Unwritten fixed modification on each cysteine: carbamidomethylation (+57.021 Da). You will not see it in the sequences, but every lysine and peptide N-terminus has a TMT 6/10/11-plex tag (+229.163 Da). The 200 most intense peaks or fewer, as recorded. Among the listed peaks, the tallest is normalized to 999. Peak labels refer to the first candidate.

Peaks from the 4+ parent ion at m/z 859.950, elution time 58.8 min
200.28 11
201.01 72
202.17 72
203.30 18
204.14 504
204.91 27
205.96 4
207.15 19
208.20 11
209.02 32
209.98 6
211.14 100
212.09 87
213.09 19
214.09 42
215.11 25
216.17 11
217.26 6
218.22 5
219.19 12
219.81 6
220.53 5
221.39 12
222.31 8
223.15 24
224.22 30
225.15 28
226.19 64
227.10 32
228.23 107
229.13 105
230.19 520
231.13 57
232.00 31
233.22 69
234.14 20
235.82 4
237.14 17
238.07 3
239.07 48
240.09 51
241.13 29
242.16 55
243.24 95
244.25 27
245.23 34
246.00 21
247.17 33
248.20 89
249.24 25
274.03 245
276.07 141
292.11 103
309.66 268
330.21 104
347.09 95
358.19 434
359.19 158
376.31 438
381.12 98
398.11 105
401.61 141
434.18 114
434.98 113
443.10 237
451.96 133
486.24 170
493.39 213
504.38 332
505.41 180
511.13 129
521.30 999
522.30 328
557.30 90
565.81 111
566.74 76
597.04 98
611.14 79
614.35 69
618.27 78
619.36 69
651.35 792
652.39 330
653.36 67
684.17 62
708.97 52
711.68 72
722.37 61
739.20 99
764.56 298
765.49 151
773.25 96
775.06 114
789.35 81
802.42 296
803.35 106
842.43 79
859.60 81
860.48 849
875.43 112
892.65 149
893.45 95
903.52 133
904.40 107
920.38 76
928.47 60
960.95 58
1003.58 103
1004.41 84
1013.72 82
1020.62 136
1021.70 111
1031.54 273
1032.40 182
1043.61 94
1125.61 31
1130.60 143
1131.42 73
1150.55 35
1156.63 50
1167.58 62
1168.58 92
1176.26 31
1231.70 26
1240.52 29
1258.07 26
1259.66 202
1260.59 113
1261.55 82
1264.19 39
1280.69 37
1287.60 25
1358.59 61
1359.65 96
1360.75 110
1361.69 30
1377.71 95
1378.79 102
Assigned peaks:
- y1 +K, 376.31
- y2 +Q, 504.38
- y3 +F, 651.35
- y4 +L, 764.56
- y5 +Q, 892.65
- y6 +Q, 1020.62
- y8 +IF, 1280.69
- y9 +P, 1377.71
- b2 +QY, 521.30
- b3 +P, 618.27
- b5 +PS, 802.42
- b6 +T, 903.52
- b7 +Q, 1031.54
- b8 +V, 1130.60
- b9 +E, 1259.66
- y9-NH3, 1360.75
- a1, 330.21
- a2, 493.39
- a9, 1231.70
- b1 or y1-H2O, 358.19
- y6-NH3 or a7, 1003.58
- b2 isotope, 522.30
- y3 isotope, 652.39
- y4 isotope, 765.49
- b5 isotope, 803.35
- y5 isotope, 893.45
- y6 isotope, 1021.70
- b7 isotope, 1032.40
- b8 isotope, 1131.42
- b9 isotope, 1260.59
- y9 isotope, 1378.79
Potential peptides:
- QYPPSTQVEVQNDGAESPIFQQLFQK: confident, 99%
Calculated monoisotopic mass: 3435.7716 Da | Explained intensity: 44% | From protein: Villin-1 (Vil1, Q62468) | Location: 323-348 | Taxon: Mus musculus | Precursor neutral mass: 3435.771 Da | Order taken from the database: Q1-Y2, P4-S5, V10-S17, I19-F20

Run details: Sample from Mus musculus. Enzymatic digestion was performed using trypsin. Which instrument? Orbitrap Eclipse. Expect fragment mass errors of up to 0.5 m/z.